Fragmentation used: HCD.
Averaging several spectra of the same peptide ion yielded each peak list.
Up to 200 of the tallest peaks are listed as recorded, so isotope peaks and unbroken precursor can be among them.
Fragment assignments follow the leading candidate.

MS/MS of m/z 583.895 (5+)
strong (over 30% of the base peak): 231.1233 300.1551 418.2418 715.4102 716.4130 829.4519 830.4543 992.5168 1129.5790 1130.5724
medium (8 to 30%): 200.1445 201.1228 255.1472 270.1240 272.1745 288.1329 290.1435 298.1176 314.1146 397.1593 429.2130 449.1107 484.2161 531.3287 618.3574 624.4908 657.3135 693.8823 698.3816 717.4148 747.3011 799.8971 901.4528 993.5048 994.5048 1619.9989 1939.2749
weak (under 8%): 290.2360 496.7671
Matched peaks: y2 = 290.14, y3 = 418.24, y4 = 531.33, y5 = 618.36, y6 = 715.41, y7 = 829.45, y8 = 992.52, y8++ = 496.77, y9 = 1129.58, y6-NH3 = 698.38, internal SL = 201.12, internal LAD = 300.16, internal LEW = 429.21, y6 isotope = 716.41, y6 2nd isotope = 717.41, y7 isotope = 830.45, y8 isotope = 993.50, y8 2nd isotope = 994.50, y9 isotope = 1130.57
Shortlist: {"ALEWLADIWWDDK[+15.9949]KHYNPSLKDR": "90%"}
Theoretical neutral mass: 2914.4402 Da; Backbone bonds with an ion: 8 of 22